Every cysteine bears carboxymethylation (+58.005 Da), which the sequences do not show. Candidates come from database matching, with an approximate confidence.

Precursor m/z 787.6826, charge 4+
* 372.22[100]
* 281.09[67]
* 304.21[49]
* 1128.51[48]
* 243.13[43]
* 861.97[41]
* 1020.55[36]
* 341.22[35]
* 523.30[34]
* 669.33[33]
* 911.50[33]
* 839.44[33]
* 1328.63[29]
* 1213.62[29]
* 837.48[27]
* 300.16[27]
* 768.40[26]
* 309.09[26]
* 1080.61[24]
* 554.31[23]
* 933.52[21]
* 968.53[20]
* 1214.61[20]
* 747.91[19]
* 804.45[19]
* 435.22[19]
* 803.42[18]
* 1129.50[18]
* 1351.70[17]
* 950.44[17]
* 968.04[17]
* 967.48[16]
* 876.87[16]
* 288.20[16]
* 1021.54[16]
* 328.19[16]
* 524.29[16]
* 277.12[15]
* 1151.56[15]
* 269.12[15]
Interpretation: KTPESFLGPNAALVDLDSLVSRPGPTLPGAK (90%)
Formula: C141H231N37O44 | Calculated monoisotopic mass: 3146.6976 Da | Mass error: +1.2 ppm | Share of listed intensity explained: 32% | Neutral mass: 3146.701 Da | Order not fixed by the main ion series: K1-L7, G8-A12, D17-V20, S21-R22, P23-L27, P28-K31
Peak assignments: 372.22 y4, 837.48 y9, 1080.61 y11, 747.91 y15++, 804.45 y16++, 861.97 y17++, 911.50 y18++, 968.04 y19++, 803.42 b7, 1213.62 b12, 269.12 internal GPN, 328.19 internal LVD
Further peaks fit a co-eluting peptide: LEGYWGEAQSLCQAVDEHLR/3 at m/z 788.03, with 243.13 b2, 288.20 y2, 300.16 b3, 768.40 y6, 839.44 y7, 1128.51 y9

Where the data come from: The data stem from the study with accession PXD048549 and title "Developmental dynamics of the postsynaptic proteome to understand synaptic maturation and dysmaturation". Species in the dataset: Callithrix jacchus and Mus musculus. Experimental condition: health: normal; time: adult; extract: postsynaptic density fraction. Protein cleavage by trypsin. Fragmentation: HCD; instrument: Q Exactive HF-X.